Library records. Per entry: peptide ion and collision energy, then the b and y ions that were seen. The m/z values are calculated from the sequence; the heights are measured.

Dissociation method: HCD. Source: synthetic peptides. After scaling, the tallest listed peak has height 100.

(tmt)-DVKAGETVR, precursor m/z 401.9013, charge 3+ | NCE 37
175.119 = 77 = y1, 274.187 = 10 = y2
286.684 = 3 = b3^2+, 322.202 = 5 = b4^2+
345.197 = 80 = b1, 375.235 = 38 = y3
380.719 = 2 = y7^2+, 444.266 = 22 = b2
504.278 = 27 = y4, 561.299 = 100 = y5
572.361 = 42 = b3, 632.336 = 90 = y6
760.431 = 5 = y7

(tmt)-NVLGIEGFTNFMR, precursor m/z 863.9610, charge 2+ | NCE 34
175.119 = 39 = y1, 306.159 = 8 = y2
344.213 = 93 = b1, 443.282 = 100 = b2
453.228 = 7 = y3, 556.366 = 67 = b3
567.271 = 8 = y4, 613.387 = 45 = b4
668.318 = 6 = y5, 726.471 = 38 = b5
815.387 = 3 = y6, 872.408 = 54 = y7
912.535 = 23 = b7, 1001.451 = 28 = y8
1059.604 = 12 = b8, 1114.535 = 11 = y9
1160.651 = 7 = b9, 1171.556 = 69 = y10
1274.694 = 10 = b10, 1284.641 = 59 = y11
1383.709 = 23 = y12, 1421.763 = 6 = b11
1552.803 = 7 = b12

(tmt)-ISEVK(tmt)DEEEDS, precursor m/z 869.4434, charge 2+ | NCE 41
221.077 = 2 = y2, 343.254 = 65 = b1
430.286 = 33 = b2, 508.331 = 9 = b5^2+
559.329 = 100 = b3, 565.845 = 48 = b6^2+
658.397 = 39 = b4, 694.887 = 11 = b8^2+
759.409 = 6 = b9^2+, 816.922 = 15 = b10^2+
1080.489 = 17 = y7, 1179.558 = 7 = y8
1308.600 = 3 = y9, 1395.632 = 11 = y10

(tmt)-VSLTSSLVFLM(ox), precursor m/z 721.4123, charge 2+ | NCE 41
166.053 = 70 = y1, 279.137 = 31 = y2
329.239 = 15 = b1, 416.271 = 18 = b2
426.206 = 2 = y3, 529.355 = 32 = b3
630.402 = 23 = b4, 717.434 = 28 = b5
804.466 = 100 = b6, 917.551 = 67 = b7
1016.619 = 29 = b8, 1163.687 = 3 = b9

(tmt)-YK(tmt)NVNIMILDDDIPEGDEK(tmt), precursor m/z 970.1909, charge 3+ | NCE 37
375.749 = 1 = b2^2+, 376.276 = 18 = y1
393.234 = 2 = b1, 432.771 = 6 = b3^2+
452.235 = 11 = y6^2+, 482.305 = 10 = b4^2+
505.318 = 32 = y2, 539.326 = 87 = b5^2+
595.869 = 88 = b6^2+, 620.345 = 6 = y3
661.389 = 100 = b7^2+, 677.367 = 26 = y4
717.931 = 39 = b8^2+, 750.491 = 3 = b2
774.473 = 8 = b9^2+, 806.409 = 13 = y5
831.986 = 12 = b10^2+, 864.534 = 5 = b3
889.500 = 7 = b11^2+, 903.462 = 78 = y6
947.013 = 25 = b12^2+, 963.603 = 2 = b4
1016.546 = 7 = y7, 1077.646 = 8 = b5
1131.573 = 3 = y8, 1190.730 = 5 = b6
1246.600 = 2 = y9, 1321.770 = 4 = b7
1361.627 = 3 = y10, 1434.854 = 1 = b8
1474.711 = 2 = y11

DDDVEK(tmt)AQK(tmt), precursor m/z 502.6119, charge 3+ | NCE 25
231.061 = 18 = b2, 252.671 = 3 = y2^2+
288.189 = 3 = y3^2+, 346.088 = 67 = b3
376.276 = 56 = y1, 445.157 = 16 = b4
466.232 = 26 = b6^2+, 466.818 = 55 = y4^2+
501.751 = 12 = b7^2+, 504.334 = 50 = y2
531.340 = 100 = y5^2+, 565.780 = 4 = b8^2+
574.199 = 8 = b5, 575.371 = 58 = y3
580.874 = 15 = y6^2+, 638.387 = 20 = y7^2+
931.457 = 5 = b6, 1002.494 = 4 = b7

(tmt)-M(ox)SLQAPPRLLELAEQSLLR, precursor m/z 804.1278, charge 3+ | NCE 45
175.119 = 100 = y1, 288.203 = 12 = y2
377.206 = 6 = b1, 401.287 = 8 = y3
464.238 = 7 = b2, 488.319 = 10 = y4
577.322 = 9 = b3, 616.378 = 37 = y5
620.358 = 1 = b9^2+, 705.380 = 12 = b4
741.421 = 8 = b11^2+, 745.420 = 12 = y6
769.457 = 5 = y13^2+, 776.417 = 12 = b5
797.963 = 4 = b12^2+, 816.457 = 25 = y7
817.983 = 22 = y14^2+, 833.482 = 4 = b13^2+
853.502 = 8 = y15^2+, 898.003 = 1 = b14^2+
917.531 = 3 = y16^2+, 929.541 = 40 = y8
974.073 = 28 = y17^2+, 1017.589 = 16 = y18^2+
1058.584 = 28 = y9, 1171.668 = 30 = y10
1284.752 = 28 = y11

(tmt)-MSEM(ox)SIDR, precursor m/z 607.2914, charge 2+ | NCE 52
175.119 = 100 = y1, 290.146 = 6 = y2
361.211 = 26 = b1, 403.230 = 16 = y3
448.243 = 22 = b2, 490.262 = 9 = y4
577.285 = 28 = b3, 724.321 = 1 = b4

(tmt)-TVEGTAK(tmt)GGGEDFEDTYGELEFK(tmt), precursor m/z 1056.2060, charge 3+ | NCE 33
331.218 = 18 = b1, 376.276 = 36 = y1
430.286 = 18 = b2, 523.344 = 45 = y2
559.329 = 27 = b3, 573.350 = 18 = b7^2+
601.861 = 9 = b8^2+, 652.387 = 27 = y3
723.404 = 18 = b11^2+, 765.471 = 18 = y4
780.917 = 100 = b12^2+, 854.451 = 9 = b13^2+
918.973 = 18 = b14^2+, 951.535 = 27 = y6
976.486 = 73 = b15^2+, 1027.010 = 18 = b16^2+
1108.542 = 9 = b17^2+, 1114.598 = 9 = y7
1201.574 = 18 = b19^2+, 1215.646 = 27 = y8
1304.645 = 9 = y20^2+